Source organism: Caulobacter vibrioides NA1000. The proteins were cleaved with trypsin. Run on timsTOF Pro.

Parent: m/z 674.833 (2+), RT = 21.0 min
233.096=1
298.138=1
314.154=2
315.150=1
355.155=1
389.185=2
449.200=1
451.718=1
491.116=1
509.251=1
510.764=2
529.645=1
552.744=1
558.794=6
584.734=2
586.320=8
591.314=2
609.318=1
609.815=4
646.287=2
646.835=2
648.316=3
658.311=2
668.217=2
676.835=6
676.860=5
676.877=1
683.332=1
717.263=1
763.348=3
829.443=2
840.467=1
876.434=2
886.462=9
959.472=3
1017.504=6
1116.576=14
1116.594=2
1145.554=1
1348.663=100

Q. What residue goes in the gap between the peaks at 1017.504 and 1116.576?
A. The two peaks differ by 99.072; this matches valine (V), residue mass 99.068.

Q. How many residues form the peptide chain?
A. 13 residues long.

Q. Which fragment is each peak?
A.
- 586.320: y6
- 829.443: y8
- 886.462: y9
- 1017.504: y10
- 509.251: y10(2+)
- 1116.576: y11
- 558.794: y11(2+)
- 609.318: y12(2+)
- 233.096: b2
- 648.316: b6
- 763.348: b7
- 959.472: b9
- 683.332: y7-18
- 314.154: b3-18
- 1348.663: p
- 389.185: int TVMG

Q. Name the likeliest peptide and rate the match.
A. MTVMGKDPVGEGK 0.99

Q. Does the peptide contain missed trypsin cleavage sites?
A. Yes, 1: after K6.

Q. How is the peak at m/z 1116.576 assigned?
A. The ion y11 accounts for m/z 1116.576: the last 11 residues (VMGKDPVGEGK), charge 1+.